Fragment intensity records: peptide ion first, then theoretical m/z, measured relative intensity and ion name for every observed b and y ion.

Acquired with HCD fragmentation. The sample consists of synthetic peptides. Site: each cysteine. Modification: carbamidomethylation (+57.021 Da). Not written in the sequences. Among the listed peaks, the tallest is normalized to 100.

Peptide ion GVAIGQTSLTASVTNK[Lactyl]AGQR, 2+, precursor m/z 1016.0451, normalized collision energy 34
1690.872:46 = y16
1505.792:49 = y14
1404.744:74 = y13
1317.712:41 = y12
1204.628:100 = y11
1103.580:82 = y10
1032.543:66 = y9
945.511:16 = y8
846.443:48 = y7
745.395:16 = y6
631.352:9 = y5
431.236:20 = y4
360.199:27 = y3
341.218:11 = b4
228.134:99 = b3
175.119:36 = y1
157.097:33 = b2

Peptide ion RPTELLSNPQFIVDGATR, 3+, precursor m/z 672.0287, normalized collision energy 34
1396.758:1 = b12
1304.659:1 = y12
1283.674:4 = b11
1217.627:1 = y11
1136.606:15 = b10
1103.584:14 = y10
1008.547:2 = b9
1006.532:13 = y9
911.495:100 = b8
878.473:87 = y8
797.452:22 = b7
731.405:60 = y7
710.420:22 = b6
642.341:6 = b11^2+
618.321:61 = y6
597.336:22 = b5
568.807:2 = b10^2+
552.296:13 = y10^2+
519.252:30 = y5
504.777:12 = b9^2+
484.251:9 = b4
456.251:3 = b8^2+
404.225:61 = y4
399.229:1 = b7^2+
355.713:2 = b6^2+
347.204:2 = y3
299.171:1 = b5^2+
276.167:2 = y2
254.161:2 = b2
175.119:14 = y1

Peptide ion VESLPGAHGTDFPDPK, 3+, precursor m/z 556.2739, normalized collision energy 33
1238.580:7 = y12
1141.527:3 = y11
1084.506:1 = y10
1064.501:1 = b11
1013.469:5 = y9
876.410:8 = y8
819.388:2 = y7
719.852:3 = y14^2+
718.341:1 = y6
676.336:2 = y13^2+
619.794:31 = y12^2+
603.314:8 = y5
571.267:2 = y11^2+
542.757:1 = y10^2+
507.238:2 = y9^2+
456.245:4 = y4
359.193:1 = y3
316.150:10 = b3
244.166:100 = y2
229.118:38 = b2
147.113:12 = y1